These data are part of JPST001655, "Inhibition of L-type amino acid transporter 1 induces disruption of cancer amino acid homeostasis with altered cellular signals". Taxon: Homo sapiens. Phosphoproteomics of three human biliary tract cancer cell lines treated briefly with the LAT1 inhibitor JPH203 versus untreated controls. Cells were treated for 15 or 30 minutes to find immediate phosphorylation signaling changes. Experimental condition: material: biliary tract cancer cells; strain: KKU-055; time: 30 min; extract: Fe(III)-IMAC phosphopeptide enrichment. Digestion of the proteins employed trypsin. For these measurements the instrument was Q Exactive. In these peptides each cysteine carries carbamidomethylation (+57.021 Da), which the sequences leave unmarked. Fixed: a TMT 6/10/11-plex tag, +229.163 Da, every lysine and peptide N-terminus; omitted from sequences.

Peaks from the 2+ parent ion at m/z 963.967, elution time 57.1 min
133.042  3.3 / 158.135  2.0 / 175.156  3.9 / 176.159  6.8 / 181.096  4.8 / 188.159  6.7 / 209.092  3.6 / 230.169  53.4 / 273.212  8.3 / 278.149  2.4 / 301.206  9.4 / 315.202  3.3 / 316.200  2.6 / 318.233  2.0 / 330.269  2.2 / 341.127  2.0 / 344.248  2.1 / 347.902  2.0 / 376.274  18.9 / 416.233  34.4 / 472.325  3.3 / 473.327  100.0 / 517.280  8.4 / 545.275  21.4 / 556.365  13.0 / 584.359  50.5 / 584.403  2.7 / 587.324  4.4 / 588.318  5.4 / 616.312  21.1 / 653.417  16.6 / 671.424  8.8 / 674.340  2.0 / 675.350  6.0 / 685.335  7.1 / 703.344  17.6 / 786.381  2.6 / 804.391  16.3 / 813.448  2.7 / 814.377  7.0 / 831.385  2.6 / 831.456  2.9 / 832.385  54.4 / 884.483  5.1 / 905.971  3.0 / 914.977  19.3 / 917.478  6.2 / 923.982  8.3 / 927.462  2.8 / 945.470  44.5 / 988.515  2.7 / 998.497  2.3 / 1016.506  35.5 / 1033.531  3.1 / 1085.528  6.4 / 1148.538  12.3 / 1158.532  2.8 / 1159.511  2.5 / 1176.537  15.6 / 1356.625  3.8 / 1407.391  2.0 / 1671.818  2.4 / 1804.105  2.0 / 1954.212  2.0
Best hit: ADEASELACPT[Phospho]PK
Est. probability: 99%
Next best: none
PTMs: phosphorylation on T11 | Cleavages seen: 11 of 12 | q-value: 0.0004 | Protein match: Fatty acid synthase (FASN, P49327) | Residues: 2194-2206 | Protein's organism: Homo sapiens | Observed mass: 1925.919 Da
Fragment ions:
133.042  3.3 = immonium C(cam) / 158.135  2.0 = unknown / 175.156  3.9 = unknown / 176.159  6.8 = unknown / 181.096  4.8 = unknown / 188.159  6.7 = unknown / 209.092  3.6 = unknown / 230.169  53.4 = intact tag / 273.212  8.3 = a1+ / 278.149  2.4 = unknown / 301.206  9.4 = b1+ / 315.202  3.3 = unknown / 316.200  2.6 = unknown / 318.233  2.0 = unknown / 330.269  2.2 = unknown / 341.127  2.0 = unknown / 344.248  2.1 = unknown / 347.902  2.0 = unknown / 376.274  18.9 = y1+ / 416.233  34.4 = b2+ / 472.325  3.3 = unknown / 473.327  100.0 = y2+ / 517.280  8.4 = a3+ / 545.275  21.4 = b3+ / 556.365  13.0 = y3-H3PO4+ / 584.359  50.5 = unknown / 584.403  2.7 = unknown / 587.324  4.4 = unknown / 588.318  5.4 = a4+ / 616.312  21.1 = b4+ / 653.417  16.6 = y4-H3PO4+ / 671.424  8.8 = unknown / 674.340  2.0 = unknown / 675.350  6.0 = a5+ / 685.335  7.1 = b5-H2O+ / 703.344  17.6 = b5+ / 786.381  2.6 = unknown / 804.391  16.3 = a6+ / 813.448  2.7 = y5-H3PO4+ / 814.377  7.0 = b6-H2O+ / 831.385  2.6 = unknown / 831.456  2.9 = unknown / 832.385  54.4 = b6+ / 884.483  5.1 = y6-H3PO4+ / 905.971  3.0 = unknown / 914.977  19.3 = p-H3PO4++ / 917.478  6.2 = a7+ / 923.982  8.3 = unknown / 927.462  2.8 = b7-H2O+ / 945.470  44.5 = b7+ / 988.515  2.7 = a8+ / 998.497  2.3 = b8-H2O+ / 1016.506  35.5 = b8+ / 1033.531  3.1 = unknown / 1085.528  6.4 = unknown / 1148.538  12.3 = a9+ / 1158.532  2.8 = b9-H2O+ / 1159.511  2.5 = unknown / 1176.537  15.6 = b9+ / 1356.625  3.8 = b11-H3PO4+ / 1407.391  2.0 = unknown / 1671.818  2.4 = unknown / 1804.105  2.0 = unknown / 1954.212  2.0 = unknown